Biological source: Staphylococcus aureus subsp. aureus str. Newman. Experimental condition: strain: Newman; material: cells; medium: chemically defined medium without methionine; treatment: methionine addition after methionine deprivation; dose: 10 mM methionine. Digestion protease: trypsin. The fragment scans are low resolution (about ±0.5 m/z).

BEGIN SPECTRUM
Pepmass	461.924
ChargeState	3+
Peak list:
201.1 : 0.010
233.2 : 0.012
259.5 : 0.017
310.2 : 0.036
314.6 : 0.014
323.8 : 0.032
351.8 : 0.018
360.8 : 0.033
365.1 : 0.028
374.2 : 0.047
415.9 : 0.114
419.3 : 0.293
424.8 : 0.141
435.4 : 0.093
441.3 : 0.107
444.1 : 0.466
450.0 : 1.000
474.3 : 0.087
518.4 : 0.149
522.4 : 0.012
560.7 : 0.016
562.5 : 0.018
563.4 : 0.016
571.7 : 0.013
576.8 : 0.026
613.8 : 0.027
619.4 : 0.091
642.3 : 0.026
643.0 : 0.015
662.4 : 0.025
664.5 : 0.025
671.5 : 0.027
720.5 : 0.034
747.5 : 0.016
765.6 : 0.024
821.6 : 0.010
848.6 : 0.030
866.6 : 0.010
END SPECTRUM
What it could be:
#1 QLHALTTTVGQSK (99%)
Formula: C59H102N18O20
Theoretical neutral mass: 1382.7518 Da
Matched intensity: 33%
Bonds covered: 4 of 12
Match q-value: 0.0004
Taxon: Staphylococcus aureus
Order not fixed by the main ion series: Q1-T6, G10-K13
Fragment annotation:
- 310.2: y6^2
- 323.8: b6-H2O^2
- 360.8: y7^2
- 374.2: b7-H2O^2
- 419.3: y4
- 424.8: b8-H2O^2
- 474.3: b9-H2O^2
- 518.4: y5
- 619.4: y6 or b12^2
- 664.5: b6
- 720.5: y7
- 765.6: b7
- 848.6: b8-H2O
- 866.6: b8